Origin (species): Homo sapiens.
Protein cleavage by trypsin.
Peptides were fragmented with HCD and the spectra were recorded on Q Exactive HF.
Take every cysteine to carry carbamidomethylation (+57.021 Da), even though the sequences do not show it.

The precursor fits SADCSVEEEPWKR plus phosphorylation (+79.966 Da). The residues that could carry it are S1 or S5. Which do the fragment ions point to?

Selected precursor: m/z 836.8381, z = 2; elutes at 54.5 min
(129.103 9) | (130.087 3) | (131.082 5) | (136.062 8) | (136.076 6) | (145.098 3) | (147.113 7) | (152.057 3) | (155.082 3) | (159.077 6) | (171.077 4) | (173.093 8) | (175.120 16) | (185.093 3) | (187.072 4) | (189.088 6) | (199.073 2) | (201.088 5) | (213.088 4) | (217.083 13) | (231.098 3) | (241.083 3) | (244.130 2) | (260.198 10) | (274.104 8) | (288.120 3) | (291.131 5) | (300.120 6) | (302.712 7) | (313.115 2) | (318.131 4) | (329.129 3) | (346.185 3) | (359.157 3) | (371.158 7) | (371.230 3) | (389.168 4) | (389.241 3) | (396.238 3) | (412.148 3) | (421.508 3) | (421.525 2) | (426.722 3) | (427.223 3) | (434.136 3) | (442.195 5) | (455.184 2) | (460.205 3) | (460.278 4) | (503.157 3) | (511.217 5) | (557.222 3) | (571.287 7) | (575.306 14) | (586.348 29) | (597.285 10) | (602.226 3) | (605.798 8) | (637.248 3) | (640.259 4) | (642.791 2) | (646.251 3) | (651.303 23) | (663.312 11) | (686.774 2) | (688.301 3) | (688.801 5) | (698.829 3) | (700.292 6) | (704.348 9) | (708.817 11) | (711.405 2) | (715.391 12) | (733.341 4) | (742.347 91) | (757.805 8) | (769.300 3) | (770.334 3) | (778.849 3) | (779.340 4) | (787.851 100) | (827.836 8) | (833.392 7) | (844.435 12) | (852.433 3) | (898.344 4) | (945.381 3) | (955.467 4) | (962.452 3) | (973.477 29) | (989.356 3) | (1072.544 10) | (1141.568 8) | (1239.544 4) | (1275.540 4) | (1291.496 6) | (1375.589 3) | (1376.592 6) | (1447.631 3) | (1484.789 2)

The residue carrying it is S5: SADCS[+79.9663]VEEEPWKR. Checked against b3 at 274.104, y10++ at 700.292 and y11++ at 757.805: S5 fits, no fit for S1.

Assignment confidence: confident, 99%
Explained peaks: 175.120 (y1 +R), 586.348 (y4 +PWK), 715.391 (y5 +E), 844.435 (y6 +E), 973.477 (y7 +E), 1072.544 (y8 +V), 1239.544 (y9 +S[+79.9663]), 700.292 (y10++ +C), 757.805 (y11++ +D), 159.077 (b2 +SA), 274.104 (b3 +D), 434.136 (b4 +C), 955.467 (y7-H2O), 1141.568 (y9-H3PO4), 571.287 (y9-H3PO4++), 651.303 (y10-H3PO4++), 708.817 (y11-H3PO4++), 503.157 (b5-H3PO4), 602.226 (b6-H3PO4), 989.356 (b9-H3PO4), 131.082 (a2), 787.851 (parent-H3PO4++), 827.836 (parent-H2O++), 187.072 (int. AD)